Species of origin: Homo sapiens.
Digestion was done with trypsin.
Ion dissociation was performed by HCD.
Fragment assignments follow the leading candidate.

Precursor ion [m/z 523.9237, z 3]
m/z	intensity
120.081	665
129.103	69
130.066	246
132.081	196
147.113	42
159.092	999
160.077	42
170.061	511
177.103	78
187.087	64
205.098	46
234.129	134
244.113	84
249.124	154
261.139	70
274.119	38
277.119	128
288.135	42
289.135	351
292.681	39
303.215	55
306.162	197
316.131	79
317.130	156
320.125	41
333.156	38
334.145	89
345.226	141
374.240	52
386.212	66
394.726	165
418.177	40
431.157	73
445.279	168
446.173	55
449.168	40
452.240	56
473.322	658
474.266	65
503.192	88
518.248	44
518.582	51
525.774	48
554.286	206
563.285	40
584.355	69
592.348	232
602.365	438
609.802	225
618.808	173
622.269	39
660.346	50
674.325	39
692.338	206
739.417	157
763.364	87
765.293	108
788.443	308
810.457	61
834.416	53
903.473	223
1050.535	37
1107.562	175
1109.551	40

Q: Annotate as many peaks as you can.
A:
  120.08 imm F
  129.10 y1-18
  147.11 y1
  159.09 imm W
  177.10 internal-GF-28
  205.10 internal-GF
  249.12 internal-FE-28
  277.12 internal-FE
  288.14 internal-WE-28
  292.68 y5-18^2+
  303.22 y2
  306.16 a2
  316.13 internal-WE
  320.13 internal-GFN(deam)
  386.21 y6-17^2+
  394.73 y6^2+
  431.16 internal-N(deam)WE
  449.17 internal-EGFN(deam)
  452.24 y7^2+
  473.32 y4
  518.25 parent-17^3+
  518.58 parent-17^3+ isotope
  525.77 y8^2+
  554.29 y9^2+
  584.36 y5-18
  602.37 y5
  609.80 y10-18^2+
  618.81 y10^2+
  692.34 y11^2+
  765.29 b6-17
  788.44 y6
  903.47 y7
  1050.54 y8
  1107.56 y9

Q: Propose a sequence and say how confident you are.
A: WFEGFN(deam)WEGLRK
Confidence in the match: firm, 99%

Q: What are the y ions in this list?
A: y1, y2, y4, y5, y6, y7, y8, y9, y10 and y11.

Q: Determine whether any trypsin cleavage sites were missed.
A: The count is 1, after R11.

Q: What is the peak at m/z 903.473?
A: That's y7 at m/z 903.473, in other words the last 7 residues (NWEGLRK), charge 1+.